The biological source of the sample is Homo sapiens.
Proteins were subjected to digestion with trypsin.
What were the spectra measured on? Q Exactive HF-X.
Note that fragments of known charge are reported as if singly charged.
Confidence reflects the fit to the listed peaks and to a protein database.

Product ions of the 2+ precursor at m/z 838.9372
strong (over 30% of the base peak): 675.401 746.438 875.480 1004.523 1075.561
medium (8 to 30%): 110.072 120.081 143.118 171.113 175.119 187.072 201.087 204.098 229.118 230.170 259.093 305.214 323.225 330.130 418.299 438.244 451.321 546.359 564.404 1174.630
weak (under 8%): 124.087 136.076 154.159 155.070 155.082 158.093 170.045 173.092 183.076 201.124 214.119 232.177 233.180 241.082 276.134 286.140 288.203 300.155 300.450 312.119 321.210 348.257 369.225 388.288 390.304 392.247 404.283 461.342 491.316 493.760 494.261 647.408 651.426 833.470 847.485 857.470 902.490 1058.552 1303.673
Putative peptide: (tmtpro)-LQEAEEAVEAVNA (99%)
PTMs: a TMTpro tag on the N-terminus
Share of listed intensity explained: 73%
Cleavages seen: 10 of 12
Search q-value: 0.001
Measured neutral mass: 1675.860 Da
Specificity: one end was not made by the enzyme
Order not shown by the fragments: A10-V11, N12-A13
Fragment matches:
b4: 746.438
b6: 1004.523
b7: 1075.561
b3: 675.401
b5: 875.480
b2: 546.359
internal-EE: 259.093
b1: 418.299
internal-EA: 201.087
tag ion: 305.214
internal-EAE: 330.130
internal-VE: 229.118
y2: 204.098
internal-AV: 171.113
y2-NH3: 187.072
b8: 1174.630
internal-AV-CO: 143.118
internal-EAE-H2O: 312.119
b5-H2O: 857.470
internal-EAV: 300.155
internal-EE-H2O: 241.082
internal-VN: 214.119
b9: 1303.673
internal-EA-CO: 173.092
y3-NH3: 286.140
a1: 390.304
internal-EA-H2O: 183.076
internal-VE-CO: 201.124
a5: 847.485
a3: 647.408